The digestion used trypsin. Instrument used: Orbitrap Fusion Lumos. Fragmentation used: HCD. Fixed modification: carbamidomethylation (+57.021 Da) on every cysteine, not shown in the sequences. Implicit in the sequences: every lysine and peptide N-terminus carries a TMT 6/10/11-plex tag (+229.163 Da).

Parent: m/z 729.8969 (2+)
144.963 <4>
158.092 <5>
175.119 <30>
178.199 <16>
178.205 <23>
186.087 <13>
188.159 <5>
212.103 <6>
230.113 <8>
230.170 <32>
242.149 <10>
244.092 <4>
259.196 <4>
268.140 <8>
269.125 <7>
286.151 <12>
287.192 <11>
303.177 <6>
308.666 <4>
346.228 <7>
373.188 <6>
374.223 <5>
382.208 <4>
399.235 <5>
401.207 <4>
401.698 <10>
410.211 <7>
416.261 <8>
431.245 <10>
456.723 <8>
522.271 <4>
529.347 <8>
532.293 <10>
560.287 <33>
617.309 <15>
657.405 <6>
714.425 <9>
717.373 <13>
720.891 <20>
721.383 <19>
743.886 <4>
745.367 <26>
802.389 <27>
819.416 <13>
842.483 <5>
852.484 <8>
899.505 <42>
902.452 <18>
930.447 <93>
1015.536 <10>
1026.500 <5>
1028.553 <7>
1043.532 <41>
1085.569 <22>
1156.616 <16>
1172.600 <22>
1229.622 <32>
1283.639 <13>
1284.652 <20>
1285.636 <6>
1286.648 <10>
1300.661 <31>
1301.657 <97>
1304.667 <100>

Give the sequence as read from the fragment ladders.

Since the precursor at m/z 729.8969 has charge 2+, its neutral mass is 1457.779 Da.

y series | from C-terminus | start H2O + H+ (19.018):
y1 175.119: +156.101 = R
y2 303.177: +128.058 = Q
y3 416.261: +113.084 = L/I
y4 529.347: +113.086 = L/I
y5 657.405: +128.058 = Q
y6 714.425: +57.020 = G
y7 842.483: +128.058 = Q
y8 899.505: +57.022 = G
y9 1028.553: +129.048 = E
y10 1085.569: +57.016 = G
y11 1172.600: +87.031 = S
Intact peptide (MH+) less the final y ion: 286.19 = G with the terminal +229.16

b series | from N-terminus | start H+ (1.007):
b1 287.192: +286.185 = G with the terminal +229.16
b2 374.223: +87.031 = S
b3 431.245: +57.022 = G
b4 560.287: +129.042 = E
b5 617.309: +57.022 = G
b6 745.367: +128.058 = Q
b7 802.389: +57.022 = G
b8 930.447: +128.058 = Q
b9 1043.532: +113.085 = L/I
b10 1156.616: +113.084 = L/I
Last b ion to whole peptide (MH+, less water): 284.16 = a gap that fits Q + R (order open)

The matching peptide is GSGEGQGQILQR; 1457.779 Da is its calculated mass. The ladders do not distinguish L from I.

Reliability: 0.99
Ion assignments: y1-NH3 (158.092), y1 (175.119), GQ internal (186.087), cleaved tag (230.170), QI internal (242.149), GEG internal (244.092), a1 (259.196), y2-NH3 (286.151), b1 (287.192), y2 (303.177), a2 (346.228), b2 (374.223), y3-NH3 (399.235), y3 (416.261), b3 (431.245), y4 (529.347), a4 (532.293), b4 (560.287), b5 (617.309), y5 (657.405), y6 (714.425), a6 (717.373), prec-H2O²⁺ (720.891), prec-NH3²⁺ (721.383), b6 (745.367), b7 (802.389), y7 (842.483), y8 (899.505), a8 (902.452), b8 (930.447), a9 (1015.536), b9-NH3 (1026.500), y9 (1028.553), b9 (1043.532), y10 (1085.569), b10 (1156.616), y11 (1172.600)